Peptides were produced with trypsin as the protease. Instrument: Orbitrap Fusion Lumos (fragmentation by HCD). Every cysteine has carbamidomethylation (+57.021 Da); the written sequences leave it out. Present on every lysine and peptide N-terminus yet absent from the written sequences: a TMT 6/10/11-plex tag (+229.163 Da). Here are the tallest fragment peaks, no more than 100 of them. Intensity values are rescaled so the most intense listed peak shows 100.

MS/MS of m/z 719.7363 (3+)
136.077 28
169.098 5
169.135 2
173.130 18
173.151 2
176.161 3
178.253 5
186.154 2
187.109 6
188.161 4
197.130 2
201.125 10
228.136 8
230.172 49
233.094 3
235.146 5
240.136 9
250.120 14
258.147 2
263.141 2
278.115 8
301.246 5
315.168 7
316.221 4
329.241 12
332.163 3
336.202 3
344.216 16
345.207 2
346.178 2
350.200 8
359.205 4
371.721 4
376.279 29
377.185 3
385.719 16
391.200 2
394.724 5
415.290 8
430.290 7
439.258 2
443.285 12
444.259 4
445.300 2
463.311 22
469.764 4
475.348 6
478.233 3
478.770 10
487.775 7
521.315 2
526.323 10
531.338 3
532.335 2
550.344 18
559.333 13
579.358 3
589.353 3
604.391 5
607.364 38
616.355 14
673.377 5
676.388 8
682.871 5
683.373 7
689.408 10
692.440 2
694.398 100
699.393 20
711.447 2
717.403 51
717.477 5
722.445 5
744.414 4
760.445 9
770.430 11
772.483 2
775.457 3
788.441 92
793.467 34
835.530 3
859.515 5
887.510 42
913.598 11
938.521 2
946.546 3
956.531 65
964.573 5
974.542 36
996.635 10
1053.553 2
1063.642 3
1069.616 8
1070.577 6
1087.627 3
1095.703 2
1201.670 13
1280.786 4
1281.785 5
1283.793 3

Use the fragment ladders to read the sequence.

With m/z 719.7363 and charge 3+, the precursor has a neutral mass of 2156.187 Da.

y-ion ladder, read starting at the C-terminus, from H2O plus a proton (19.018):
y1 376.279: +357.261 = K(+229.16)
y2 463.311: +87.032 = S
y3 550.344: +87.033 = S
y4 607.364: +57.020 = G
y5 694.398: +87.034 = S
y6 793.467: +99.069 = V
y7 956.531: +163.064 = Y
y8 1070.577: +114.046 = N
From the final y ion to the whole peptide (MH+): 1086.62 = a gap (residues unknown)

b series, read from the N-terminus, starting from a proton (1.007):
b1 329.241: +328.234 = V with the terminal +229.16
b2 430.290: +101.049 = T
b3 559.333: +129.043 = E
b4 616.355: +57.022 = G
b5 717.403: +101.048 = T
b6 788.441: +71.038 = A
b7 887.510: +99.069 = V
b8 974.542: +87.032 = S
b9 1087.627: +113.085 = L/I
b10 1201.670: +114.043 = N

Calculated mass 2156.173 Da; matched peptide VTEGTAVSINYVSGSSK. The masses do not tell L from I, so that choice is not read from the ladders.

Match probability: 99%
Assignments: y5 694.398 | b6 788.441 | y7 956.531 | b5 717.403 | whole tag 230.172 | b7 887.510 | y4 607.364 | b8 974.542 | y6 793.467 | y1 376.279 | imm(Y) 136.077 | y2 463.311 | b5-H2O 699.393 | internal SI-CO 173.130 | y3 550.344 | b4 616.355 | internal NY-CO 250.120 | b10 1201.670 | b3 559.333 | b1 329.241 | b6-H2O 770.430 | internal SI 201.125 | a5 689.408 | y7++ 478.770 | a6 760.445 | internal AVS-H2O 240.136 | y5-H2O 676.388 | internal IN 228.136 | internal NY 278.115 | b9-H2O 1069.616 | internal SIN 315.168 | b2 430.290 | y8 1070.577 | internal VS 187.109 | internal YV-CO 235.146 | a1 301.246 | internal VS-H2O 169.098 | a7 859.515 | y7-H2O++ 469.764 | internal SINY 478.233 | b9 1087.627 | a8 946.546 | y4-H2O 589.353 | a3 531.338 | internal NYV 377.185 | y6-H2O 775.457 | y8-NH3 1053.553 | internal YV 263.141 | y7-H2O 938.521 | y3-H2O 532.335 | internal AVS 258.147 | internal INY 391.200 | y2-H2O 445.300